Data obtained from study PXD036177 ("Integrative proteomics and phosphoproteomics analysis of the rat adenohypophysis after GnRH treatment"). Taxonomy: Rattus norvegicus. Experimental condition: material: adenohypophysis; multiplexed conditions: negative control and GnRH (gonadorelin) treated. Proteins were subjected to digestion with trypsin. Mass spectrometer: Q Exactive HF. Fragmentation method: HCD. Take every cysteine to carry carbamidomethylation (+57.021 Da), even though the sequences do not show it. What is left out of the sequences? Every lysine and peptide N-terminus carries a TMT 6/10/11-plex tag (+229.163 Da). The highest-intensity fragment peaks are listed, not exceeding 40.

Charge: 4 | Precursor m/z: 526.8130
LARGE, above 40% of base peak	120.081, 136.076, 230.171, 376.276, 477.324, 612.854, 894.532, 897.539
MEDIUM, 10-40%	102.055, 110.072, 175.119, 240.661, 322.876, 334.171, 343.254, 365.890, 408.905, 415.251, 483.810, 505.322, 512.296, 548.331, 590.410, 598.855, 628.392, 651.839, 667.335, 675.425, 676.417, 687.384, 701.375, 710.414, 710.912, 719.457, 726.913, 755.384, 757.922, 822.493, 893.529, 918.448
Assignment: GQHDPDRPIGVLLTK (near certain)
Mods: only the fixed ones
Elemental formula: C88[13C]8H160N24[15N]2O26
Theoretical neutral mass: 2103.2206 Da
Mass error: +1.1 ppm
Matched intensity: 41%
Bonds covered: 7 of 14
Observed mass: 2103.223 Da
Order not shown by the fragments: G1-Q2, H3-D4, P5-G10
Assigned peaks:
376.276 y1 +K
477.324 y2 +T
590.410 y3 +L
719.457 y11 2+
415.251 b2 +GQ
667.335 b4 +HD
334.171 b4 2+
651.839 b10 2+
701.375 b11 2+ +V
757.922 b12 2+ +L
110.072 imm(H)
230.171 intact tag